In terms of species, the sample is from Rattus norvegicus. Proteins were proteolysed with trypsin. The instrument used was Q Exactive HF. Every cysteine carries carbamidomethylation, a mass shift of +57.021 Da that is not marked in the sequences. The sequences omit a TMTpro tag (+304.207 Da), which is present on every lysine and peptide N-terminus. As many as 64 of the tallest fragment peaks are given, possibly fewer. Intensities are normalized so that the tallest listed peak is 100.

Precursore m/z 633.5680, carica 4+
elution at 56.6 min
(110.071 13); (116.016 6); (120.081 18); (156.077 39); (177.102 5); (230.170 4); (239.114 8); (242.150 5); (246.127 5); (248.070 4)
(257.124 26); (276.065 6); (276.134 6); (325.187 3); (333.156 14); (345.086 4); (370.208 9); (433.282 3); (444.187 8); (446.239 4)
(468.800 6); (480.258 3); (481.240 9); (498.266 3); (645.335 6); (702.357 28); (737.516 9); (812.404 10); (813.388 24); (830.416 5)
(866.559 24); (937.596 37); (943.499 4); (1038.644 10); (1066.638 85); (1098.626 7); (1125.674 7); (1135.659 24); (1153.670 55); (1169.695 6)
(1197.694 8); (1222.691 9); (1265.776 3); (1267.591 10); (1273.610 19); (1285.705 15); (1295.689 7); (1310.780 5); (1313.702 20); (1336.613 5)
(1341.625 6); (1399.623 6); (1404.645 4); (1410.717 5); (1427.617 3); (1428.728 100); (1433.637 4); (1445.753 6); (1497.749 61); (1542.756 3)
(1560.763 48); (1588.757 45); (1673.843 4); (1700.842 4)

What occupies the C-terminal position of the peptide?
It is histidine (H).

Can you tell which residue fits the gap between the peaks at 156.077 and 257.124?
The gap comes to 101.047. The residue that fits is threonine (T), residue mass 101.048.

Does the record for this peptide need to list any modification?
No, none.

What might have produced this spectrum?
- KEAESCDCLQGFQLTH 99%

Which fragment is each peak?
1428.73 is b7 | 1066.64 is b4 | 1153.67 is b5 | 1560.76 is a8 | 1588.76 is b8 | 156.08 is y1 | 937.60 is b3 | 702.36 is y6 | 257.12 is y2 | 1135.66 is b5-H2O | 866.56 is b2 | 813.39 is y7-NH3 | 1313.70 is b6 | 120.08 is Imm-F | 1285.71 is a6 | 333.16 is int QGF | 110.07 is Imm-H | 812.40 is y7-H2O | 1038.64 is a4 | 481.24 is y4-NH3 | 370.21 is y3 | 737.52 is b1 | 239.11 is y2-H2O | 1295.69 is b6-H2O | 1125.67 is a5 | 645.34 is y5 | 276.07 is int CD | 276.13 is int FQ | 1410.72 is b7-H2O | 830.42 is y7 | 242.15 is int LQ | 943.50 is y8 | 248.07 is int SC | 446.24 is int LQGF | 498.27 is y4 | 480.26 is y4-H2O